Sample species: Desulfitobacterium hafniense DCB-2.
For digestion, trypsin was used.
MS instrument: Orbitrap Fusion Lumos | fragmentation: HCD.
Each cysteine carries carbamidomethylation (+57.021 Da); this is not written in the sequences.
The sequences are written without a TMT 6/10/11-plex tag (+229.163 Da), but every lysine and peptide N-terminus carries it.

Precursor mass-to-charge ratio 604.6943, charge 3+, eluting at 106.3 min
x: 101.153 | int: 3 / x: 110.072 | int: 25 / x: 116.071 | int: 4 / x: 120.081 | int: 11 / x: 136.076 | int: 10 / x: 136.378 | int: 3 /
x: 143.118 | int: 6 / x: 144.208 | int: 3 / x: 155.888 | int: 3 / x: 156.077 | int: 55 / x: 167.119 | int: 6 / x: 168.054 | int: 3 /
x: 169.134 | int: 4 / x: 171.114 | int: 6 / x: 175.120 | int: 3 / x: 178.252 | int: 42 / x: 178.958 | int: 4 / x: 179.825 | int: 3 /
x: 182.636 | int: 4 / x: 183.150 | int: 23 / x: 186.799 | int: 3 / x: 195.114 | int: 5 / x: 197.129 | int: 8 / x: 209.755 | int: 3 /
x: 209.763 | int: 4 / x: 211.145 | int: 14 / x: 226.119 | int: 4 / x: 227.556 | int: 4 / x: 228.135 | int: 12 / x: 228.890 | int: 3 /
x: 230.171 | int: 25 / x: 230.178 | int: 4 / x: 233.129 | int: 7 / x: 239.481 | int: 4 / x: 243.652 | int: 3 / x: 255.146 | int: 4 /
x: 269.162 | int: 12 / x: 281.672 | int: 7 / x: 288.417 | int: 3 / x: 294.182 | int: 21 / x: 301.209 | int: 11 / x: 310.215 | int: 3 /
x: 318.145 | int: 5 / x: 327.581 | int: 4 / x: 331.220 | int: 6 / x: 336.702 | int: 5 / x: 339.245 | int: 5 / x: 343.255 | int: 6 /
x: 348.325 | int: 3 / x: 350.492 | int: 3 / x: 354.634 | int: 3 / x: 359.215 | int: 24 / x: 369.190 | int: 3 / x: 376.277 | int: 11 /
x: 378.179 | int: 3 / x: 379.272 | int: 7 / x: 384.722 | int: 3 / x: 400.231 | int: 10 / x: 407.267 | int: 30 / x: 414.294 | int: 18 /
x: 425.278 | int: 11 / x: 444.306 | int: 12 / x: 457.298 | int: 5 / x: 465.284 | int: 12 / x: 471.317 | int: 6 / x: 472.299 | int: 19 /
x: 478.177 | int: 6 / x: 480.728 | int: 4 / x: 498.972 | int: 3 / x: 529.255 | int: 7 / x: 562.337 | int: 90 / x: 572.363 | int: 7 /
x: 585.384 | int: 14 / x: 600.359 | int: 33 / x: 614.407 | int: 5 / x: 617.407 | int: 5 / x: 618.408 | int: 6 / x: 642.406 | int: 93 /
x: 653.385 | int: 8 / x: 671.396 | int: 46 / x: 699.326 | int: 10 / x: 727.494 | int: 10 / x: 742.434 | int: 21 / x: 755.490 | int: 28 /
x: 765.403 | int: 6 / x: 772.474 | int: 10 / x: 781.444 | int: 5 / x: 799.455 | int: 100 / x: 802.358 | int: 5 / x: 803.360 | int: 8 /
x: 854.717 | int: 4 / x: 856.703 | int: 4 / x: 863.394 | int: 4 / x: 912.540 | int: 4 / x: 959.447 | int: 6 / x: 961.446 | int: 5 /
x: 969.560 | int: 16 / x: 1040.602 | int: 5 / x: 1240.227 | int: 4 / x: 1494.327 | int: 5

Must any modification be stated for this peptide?
Modifications to report: none.

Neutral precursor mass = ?
M = (m/z − 1.00728) × 3 = 1811.061 Da.

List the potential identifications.
AIGEAAGLGAPLPPVLH
Confidence: 0.99

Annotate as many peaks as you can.
110.072: H immonium; 143.118: internal-IG-CO; 156.077: y1+; 167.119: internal-PP-CO; 169.134: internal-PV-CO; 171.114: internal-IG; 183.150: internal-PL-CO; 195.114: internal-PP; 197.129: internal-PV; 211.145: internal-PL; 226.119: internal-GAP; 228.135: internal-GLG; 230.171: intact tag; 269.162: y2+; 281.672: y5++; 294.182: internal-PPV; 301.209: b1+; 310.215: internal-PVL; 407.267: internal-LPPV; 414.294: b2+; 465.284: y4+; 471.317: b3+; 562.337: y5+; 572.363: a4+; 600.359: b4+; 617.407: internal-PLPPVL; 653.385: b5-H2O+; 671.396: b5+; 742.434: b6+; 772.474: y7+; 781.444: b7-H2O+; 799.455: b7+; 912.540: b8+; 969.560: b9+; 1040.602: b10+

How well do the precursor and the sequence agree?
Calculation gives m/z 604.6909, hence an error of +5.7 ppm.

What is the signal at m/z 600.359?
The signal at m/z 600.359 is annotated b4+: the first 4 residues (AIGE), charge 1+.

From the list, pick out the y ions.
y1, y2, y4, y5 and y7.

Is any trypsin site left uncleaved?
No missed cleavages.